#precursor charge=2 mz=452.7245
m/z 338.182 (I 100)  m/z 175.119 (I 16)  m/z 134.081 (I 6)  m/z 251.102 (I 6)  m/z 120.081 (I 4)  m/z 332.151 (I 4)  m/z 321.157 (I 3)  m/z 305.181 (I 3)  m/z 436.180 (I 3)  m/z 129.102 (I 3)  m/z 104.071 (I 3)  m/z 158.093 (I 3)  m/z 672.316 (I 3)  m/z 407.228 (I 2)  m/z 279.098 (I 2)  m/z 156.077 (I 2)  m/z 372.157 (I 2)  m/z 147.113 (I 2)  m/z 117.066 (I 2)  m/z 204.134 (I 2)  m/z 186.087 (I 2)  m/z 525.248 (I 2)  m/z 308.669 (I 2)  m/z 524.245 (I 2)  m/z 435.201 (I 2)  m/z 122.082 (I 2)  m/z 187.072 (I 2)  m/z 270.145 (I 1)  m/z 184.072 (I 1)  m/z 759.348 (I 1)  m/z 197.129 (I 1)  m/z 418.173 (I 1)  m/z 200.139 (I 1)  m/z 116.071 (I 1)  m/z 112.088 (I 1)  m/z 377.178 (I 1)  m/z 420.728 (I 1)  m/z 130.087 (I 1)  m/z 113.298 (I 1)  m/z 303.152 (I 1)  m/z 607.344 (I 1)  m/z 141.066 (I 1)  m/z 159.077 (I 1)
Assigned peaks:
ion	m/z
y1	147.11
y2	204.13
y3	305.18
b3	372.16
y1-H2O	129.10
y1-NH3	130.09
y6-NH3++	332.15
a2	197.13
prec-CH4SO++	420.73
Sequence: (pyro)-QLM(ox)EVTGK
Assignment confidence: 0.90
Mods: cyclisation to pyroglutamate on the N-terminus and oxidation on M3 | Elemental formula: C38H65N9O14S | Calculated monoisotopic mass: 903.4372 Da | Precursor error: -3.0 ppm | Matched intensity: 10% | From protein: Ubiquitin-associated protein 2 (UBAP2, Q5T6F2) | Residues: 59-66 | Taxon: Homo sapiens | Neutral mass: 903.434 Da

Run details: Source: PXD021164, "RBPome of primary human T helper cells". Source species: Homo sapiens. Conditions of this sample: material: induced regulatory CD4+ T cells; treatment: UV crosslinking; extract: oligo-dT RNA interactome capture eluate, RNase treated. The protease used was trypsin. MS instrument: Q Exactive HF | fragmentation: HCD.